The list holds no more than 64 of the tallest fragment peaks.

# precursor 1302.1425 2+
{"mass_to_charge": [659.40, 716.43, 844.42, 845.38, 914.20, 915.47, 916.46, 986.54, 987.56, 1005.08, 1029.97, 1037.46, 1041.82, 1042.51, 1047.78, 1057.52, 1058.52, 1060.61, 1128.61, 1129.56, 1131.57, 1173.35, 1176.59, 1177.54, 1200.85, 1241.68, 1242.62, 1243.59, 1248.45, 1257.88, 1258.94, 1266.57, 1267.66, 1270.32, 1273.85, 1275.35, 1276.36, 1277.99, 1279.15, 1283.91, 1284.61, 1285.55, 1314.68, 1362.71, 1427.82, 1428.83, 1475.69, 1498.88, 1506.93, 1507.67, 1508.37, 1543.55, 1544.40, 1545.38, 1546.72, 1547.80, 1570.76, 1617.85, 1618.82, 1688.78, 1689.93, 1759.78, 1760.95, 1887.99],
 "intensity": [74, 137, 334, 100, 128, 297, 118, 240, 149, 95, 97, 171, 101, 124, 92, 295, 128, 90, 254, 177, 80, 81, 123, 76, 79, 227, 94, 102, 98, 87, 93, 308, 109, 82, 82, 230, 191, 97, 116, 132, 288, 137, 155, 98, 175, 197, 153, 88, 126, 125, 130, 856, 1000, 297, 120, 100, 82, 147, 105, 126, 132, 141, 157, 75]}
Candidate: ALAAAAYSDAEAAWLAAAAGAGGAADAVR - good, 90%
Modifications: none; Theoretical neutral mass: 2602.2776 Da; Error: -2.7 ppm; Share of listed intensity explained: 44%; Bonds covered: 11 of 28; From protein: Uncharacterized protein (CHLRE_03g148300v5, A0A2K3DVI2); Residues: 440-468; Residues whose order the peaks leave open: L2-A12, G20-A21, G23-R29
Ion assignments:
659.40 → y7
716.43 → y8
844.42 → y10
845.38 → y10 isotope
915.47 → y11
916.46 → y11 isotope
986.54 → y12
987.56 → y12 isotope
1057.52 → y13
1058.52 → y13 isotope
1128.61 → y14
1129.56 → y14 isotope
1176.59 → b13
1177.54 → b13 isotope
1241.68 → y15
1242.62 → y15 isotope
1266.57 → y28^2+
1362.71 → b14
1427.82 → y16
1475.69 → b15
1498.88 → y17
1546.72 → b16
1547.80 → b16 isotope
1617.85 → b17
1618.82 → b17 isotope
1688.78 → b18
1689.93 → b18 isotope
1759.78 → b19
1760.95 → b19 isotope
1887.99 → b21

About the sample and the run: Organism: Chlamydomonas reinhardtii. Conditions of this sample: run type: fraction series; strain: UTEX 2337 (cell wall-less); material: whole cells; extract: nuclear extract (CelLytic PN kit); method: size exclusion fractionation (BioSep-SEC-s4000), Orbitrap Fusion; fraction: 14. The digesting enzyme was trypsin. Expect fragment mass errors of up to 0.5 m/z.